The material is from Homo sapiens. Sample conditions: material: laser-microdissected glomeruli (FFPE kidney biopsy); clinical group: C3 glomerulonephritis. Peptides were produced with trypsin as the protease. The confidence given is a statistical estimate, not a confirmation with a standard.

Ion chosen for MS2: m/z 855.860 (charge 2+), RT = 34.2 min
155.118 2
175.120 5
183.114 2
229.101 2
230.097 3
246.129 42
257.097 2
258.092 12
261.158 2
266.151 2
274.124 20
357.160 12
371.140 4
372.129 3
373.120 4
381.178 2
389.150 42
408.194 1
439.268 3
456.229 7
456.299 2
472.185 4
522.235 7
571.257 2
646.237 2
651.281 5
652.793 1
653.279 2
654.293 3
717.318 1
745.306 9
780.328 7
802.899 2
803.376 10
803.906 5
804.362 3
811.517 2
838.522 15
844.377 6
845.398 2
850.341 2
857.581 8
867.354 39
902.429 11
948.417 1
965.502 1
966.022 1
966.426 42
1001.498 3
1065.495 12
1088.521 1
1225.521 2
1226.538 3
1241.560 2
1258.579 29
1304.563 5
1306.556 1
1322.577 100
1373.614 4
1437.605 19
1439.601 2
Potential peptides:
* C(cam)LDPC(cam)VVSEENM(ox)NK - secure
Modified residues: carbamidomethylation on C1, carbamidomethylation on C5 and oxidation on M12 | Elemental formula: C67H111N19O27S3 | Calculated monoisotopic mass: 1709.7059 Da | Taxon: Homo sapiens | Residues the ladder does not order: C1-L2, N13-K14
Ion assignments:
y2: 261.16
y3: 408.19
y4: 522.24
y5: 651.28
y6: 780.33
y7: 867.35
y8: 966.43
y9: 1065.50
y10: 1225.52
y11: 1322.58
y12: 1437.61
b2: 274.12
b3: 389.15
b5: 646.24
b6: 745.31
b7: 844.38
y7-NH3: 850.34
y8-CH4SO: 902.43
y8-H2O: 948.42
y9-CH4SO: 1001.50
y11-CH4SO: 1258.58
y11-H2O: 1304.56
y11-H2O++: 652.79
y11-NH3++: 653.28
y12-CH4SO: 1373.61
b3-H2O: 371.14
a2: 246.13
internal PC(cam)-CO: 230.10
internal PC(cam): 258.09
internal PC(cam)V: 357.16
internal DPC(cam): 373.12
internal PC(cam)VV: 456.23
internal DPC(cam)V: 472.19